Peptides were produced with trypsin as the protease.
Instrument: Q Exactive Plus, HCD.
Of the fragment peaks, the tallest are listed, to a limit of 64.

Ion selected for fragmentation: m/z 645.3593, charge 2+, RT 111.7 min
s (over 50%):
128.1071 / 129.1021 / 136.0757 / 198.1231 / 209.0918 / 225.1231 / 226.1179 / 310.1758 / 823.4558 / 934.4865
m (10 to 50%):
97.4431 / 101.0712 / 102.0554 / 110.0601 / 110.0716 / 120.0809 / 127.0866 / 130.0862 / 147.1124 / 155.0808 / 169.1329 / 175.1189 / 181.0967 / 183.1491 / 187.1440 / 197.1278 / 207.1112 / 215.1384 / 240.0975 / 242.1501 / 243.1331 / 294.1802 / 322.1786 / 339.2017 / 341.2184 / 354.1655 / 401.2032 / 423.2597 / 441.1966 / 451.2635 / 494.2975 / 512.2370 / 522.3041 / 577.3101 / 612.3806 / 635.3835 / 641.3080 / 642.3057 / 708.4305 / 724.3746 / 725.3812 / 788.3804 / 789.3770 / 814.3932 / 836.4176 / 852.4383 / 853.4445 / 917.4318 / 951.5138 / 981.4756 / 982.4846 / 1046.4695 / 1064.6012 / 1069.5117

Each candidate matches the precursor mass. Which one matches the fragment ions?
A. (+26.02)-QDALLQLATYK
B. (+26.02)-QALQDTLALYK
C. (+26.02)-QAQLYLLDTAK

Choose B, (+26.02)-QALQDTLALYK. Matched b and y ion counts: 3 for A, 11 for B and 5 for C.

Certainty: 0.85
Identified fragments: imm(Q) at 101.0712; a1 at 127.0866; y1-H2O at 129.1021; y1-NH3 at 130.0862; imm(Y) at 136.0757; y1 at 147.1124; b1 at 155.0808; TL-CO internal at 187.1440; TL-H2O internal at 197.1278; a2 at 198.1231; b2-NH3 at 209.0918; TL internal at 215.1384; b2 at 226.1179; LQ internal at 242.1501; y2 at 310.1758; b3-NH3 at 322.1786; b3 at 339.2017; DTLA internal at 401.2032; y3 at 423.2597; y4 at 494.2975; y6 at 708.4305; y7 at 823.4558; y8-NH3 at 934.4865; y8 at 951.5138; y9 at 1064.6012